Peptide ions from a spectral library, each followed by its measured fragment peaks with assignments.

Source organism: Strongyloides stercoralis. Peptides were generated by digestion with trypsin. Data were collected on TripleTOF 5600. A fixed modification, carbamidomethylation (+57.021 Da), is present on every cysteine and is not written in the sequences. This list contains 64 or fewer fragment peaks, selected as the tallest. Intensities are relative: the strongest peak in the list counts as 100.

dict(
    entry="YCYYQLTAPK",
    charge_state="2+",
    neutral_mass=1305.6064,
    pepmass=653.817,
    m_z=[983.517, 1306.611, 324.102, 136.075, 244.165, 820.466, 820.433, 181.098, 984.502, 296.106, 1091.512, 1143.561, 1091.555, 1091.551, 657.388, 1288.626, 416.249, 984.544, 315.201, 487.159, 529.334, 292.128, 627.347, 487.176, 546.261, 307.070, 1306.565, 207.112, 722.348, 396.157, 455.197, 657.416, 572.289, 129.102, 307.083, 1045.453, 1012.492, 994.495, 821.482, 226.157, 545.772, 983.464, 966.502, 693.356, 808.390, 1271.593, 327.135, 808.415, 384.197, 740.350, 221.094, 651.301, 467.221, 147.110, 1063.477, 650.224, 627.372, 639.386, 1090.545, 354.147, 1144.519, 261.155, 471.220, 868.466],
    intensity=[100, 55, 49, 49, 41, 40, 32, 30, 25, 19, 17, 17, 16, 15, 14, 14, 14, 14, 13, 13, 12, 12, 11, 11, 10, 9, 9, 8, 7, 7, 7, 7, 7, 6, 6, 6, 6, 6, 6, 5, 5, 5, 5, 5, 5, 5, 5, 5, 4, 4, 4, 4, 4, 4, 4, 4, 4, 4, 4, 4, 4, 4, 4, 4],
    label=["y(8)", "p", "b(2)", "immonium Y", "y(2)", "y(7)", "", "", "", "a(2)", "", "y(9)", "", "", "y(6)", "", "y(4)", "", "y(3)", "b(3)", "y(5)", "internal-YQ", "", "", "", "", "", "", "", "", "", "", "y(9)²⁺", "y(1)-H2O", "", "b(8)-H2O", "", "", "", "", "", "", "y(8)-NH3", "", "", "", "internal-YY", "", "", "", "", "", "", "", "", "b(4)", "", "y(6)-H2O", "", "", "", "", "", ""]
)
Conf.: almost certain, 99%

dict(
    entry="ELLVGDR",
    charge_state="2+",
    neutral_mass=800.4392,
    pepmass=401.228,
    m_z=[347.169, 446.236, 559.320, 215.139, 338.208, 243.134, 175.118, 197.127, 409.280, 330.142, 437.276, 576.336, 615.333, 225.124, 310.214, 185.164, 559.324, 356.219, 429.210, 801.454, 290.146, 158.094, 199.179, 213.158, 159.113, 672.394, 268.141, 614.328, 227.176, 801.426, 273.124, 615.361, 672.417, 689.421, 783.446, 589.321, 542.309, 273.112, 312.133, 801.491, 348.151, 223.621],
    intensity=[100, 81, 72, 30, 19, 16, 9, 7, 7, 6, 6, 6, 5, 5, 5, 4, 4, 4, 4, 4, 3, 3, 3, 3, 2, 2, 2, 2, 2, 2, 2, 2, 2, 1, 1, 1, 1, 1, 1, 1, 1, 1],
    label=["y(3)", "y(4)", "y(5)", "a(2)", "b(3)-H2O", "b(2)", "y(1)", "", "", "y(3)-NH3", "b(4)-H2O", "", "", "b(2)-H2O", "", "internal-LV-CO", "", "b(3)", "y(4)-NH3", "", "y(2)", "y(1)-NH3", "internal-LL-CO", "internal-LV", "", "", "", "", "internal-LL", "", "", "", "", "", "", "", "", "", "", "", "", "y(4)²⁺"]
)
Conf.: almost certain, 99%

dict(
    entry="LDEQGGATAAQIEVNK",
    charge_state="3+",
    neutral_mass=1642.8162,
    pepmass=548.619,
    m_z=[602.353, 489.265, 730.406, 801.450, 713.382, 261.155, 825.378, 360.225, 754.350, 872.486, 772.347, 843.373, 825.388, 843.395, 671.304, 914.425, 471.258, 825.364, 754.318, 731.428, 1042.471, 843.423, 489.293, 229.125, 371.194, 243.133, 600.269, 802.437, 129.103, 1042.509, 1096.617, 754.367, 486.220, 802.468, 244.131, 1625.835, 200.106, 766.403, 226.120, 356.703, 358.164, 398.167, 1042.492, 422.199, 730.440, 147.112, 201.128, 543.234, 872.523, 641.251, 801.440, 643.297, 597.265, 245.078, 373.138, 101.069, 712.295, 271.141, 354.139, 973.537, 714.374, 354.176, 973.510, 1024.464],
    intensity=[100, 63, 57, 53, 34, 31, 23, 23, 22, 22, 19, 17, 17, 16, 15, 14, 14, 13, 12, 12, 12, 11, 11, 9, 9, 8, 8, 8, 8, 8, 8, 8, 8, 8, 8, 8, 8, 7, 7, 7, 7, 7, 7, 6, 6, 6, 6, 6, 6, 6, 6, 6, 5, 5, 5, 5, 5, 5, 5, 5, 5, 5, 5, 5],
    label=["y(5)", "y(4)", "y(6)", "y(7)", "y(6)-NH3", "y(2)", "b(9)-H2O", "y(3)", "b(8)-H2O", "y(8)", "b(8)", "", "", "b(9)", "b(7)", "b(10)", "y(4)-H2O", "", "", "", "b(11)", "", "", "", "internal-QIE", "internal-IE", "b(6)", "", "y(1)-H2O", "", "", "", "b(4)", "", "y(2)-NH3", "", "", "", "", "y(6)-H2O²⁺", "b(3)", "", "", "", "", "y(1)", "", "b(5)", "", "", "", "", "", "internal-DE", "internal-DEQ", "", "", "internal-AAQ", "", "y(9)", "", "", "", "b(11)-H2O"]
)
Conf.: almost certain, 99%